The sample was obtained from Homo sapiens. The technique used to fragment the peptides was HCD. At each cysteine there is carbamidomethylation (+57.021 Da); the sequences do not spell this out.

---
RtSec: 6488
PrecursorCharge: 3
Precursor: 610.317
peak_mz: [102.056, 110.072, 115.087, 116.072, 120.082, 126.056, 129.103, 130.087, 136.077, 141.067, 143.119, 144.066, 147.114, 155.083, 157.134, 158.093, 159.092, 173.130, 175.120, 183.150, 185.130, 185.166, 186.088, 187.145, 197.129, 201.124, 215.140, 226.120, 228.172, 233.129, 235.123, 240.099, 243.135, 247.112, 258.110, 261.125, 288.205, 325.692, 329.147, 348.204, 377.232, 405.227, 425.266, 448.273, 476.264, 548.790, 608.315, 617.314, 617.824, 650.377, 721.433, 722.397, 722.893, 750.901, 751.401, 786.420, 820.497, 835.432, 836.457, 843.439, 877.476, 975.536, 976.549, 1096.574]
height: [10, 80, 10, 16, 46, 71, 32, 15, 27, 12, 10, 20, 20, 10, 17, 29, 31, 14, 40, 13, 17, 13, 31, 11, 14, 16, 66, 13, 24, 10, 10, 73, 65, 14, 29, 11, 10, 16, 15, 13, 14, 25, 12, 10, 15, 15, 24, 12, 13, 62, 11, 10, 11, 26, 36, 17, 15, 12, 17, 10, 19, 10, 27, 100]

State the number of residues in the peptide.
15 residues.

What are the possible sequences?
(ac)-TNAGPLHPYWPQHLR
Estimated probability: 99%
Lower-ranked matches: none found

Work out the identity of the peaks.
y8 1096.574
Imm-H 110.072
b2-H2O 240.099
y5 650.377
y1 175.120
y12^2+i 751.401
internal NA 186.088
Imm-W 159.092
b2 258.110
y1-NH3 158.093
Imm-Y 136.077
y12^2 750.901
internal GPLH 405.227
b1 144.066
y13^2 786.420
y6 836.457
y5^2 325.692
a1 116.072
internal PQHL 476.264
b3 329.147
y8^2 548.790
internal PLH 348.204
internal PQ 226.120
y3 425.266
y11^2+i 722.893
internal PY 261.125
internal PY-CO 233.129
internal GP 155.083
y2 288.205
y11^2 722.397
y14^2 843.439

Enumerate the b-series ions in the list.
b1, b2 and b3.